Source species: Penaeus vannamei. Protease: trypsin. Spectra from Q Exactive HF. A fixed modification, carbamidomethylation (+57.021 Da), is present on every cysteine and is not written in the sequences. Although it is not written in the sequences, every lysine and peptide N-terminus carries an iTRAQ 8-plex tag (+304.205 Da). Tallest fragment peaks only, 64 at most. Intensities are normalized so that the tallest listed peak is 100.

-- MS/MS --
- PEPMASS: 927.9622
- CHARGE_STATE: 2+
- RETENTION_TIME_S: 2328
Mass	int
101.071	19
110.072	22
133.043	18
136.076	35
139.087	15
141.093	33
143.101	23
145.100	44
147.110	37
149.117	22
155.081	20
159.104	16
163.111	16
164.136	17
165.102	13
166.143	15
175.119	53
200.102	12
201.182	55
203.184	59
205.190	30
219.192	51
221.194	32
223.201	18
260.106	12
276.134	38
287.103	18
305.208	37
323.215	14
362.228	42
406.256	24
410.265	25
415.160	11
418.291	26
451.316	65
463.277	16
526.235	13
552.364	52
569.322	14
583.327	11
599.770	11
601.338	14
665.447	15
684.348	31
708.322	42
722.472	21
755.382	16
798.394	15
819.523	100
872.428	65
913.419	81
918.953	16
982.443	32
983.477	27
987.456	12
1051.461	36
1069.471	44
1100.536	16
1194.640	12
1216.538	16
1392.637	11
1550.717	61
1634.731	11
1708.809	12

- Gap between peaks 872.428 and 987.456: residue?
  The residue matching the gap of 115.028 is aspartate (D), residue mass 115.027.

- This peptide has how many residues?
  The peptide is 13 residues long.

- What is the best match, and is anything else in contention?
  GTYELDSNYGYIR
Reliability: 99%

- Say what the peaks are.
  136.076,imm Y
175.119,y1
362.228,b1
463.277,b2
755.382,b4
872.428,y7
918.953,parent-H2O++
987.456,y8
1100.536,y9
1392.637,y11
1550.717,b11-NH3

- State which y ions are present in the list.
  y1, y7, y8, y9 and y11.

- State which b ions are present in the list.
  b1, b2 and b4.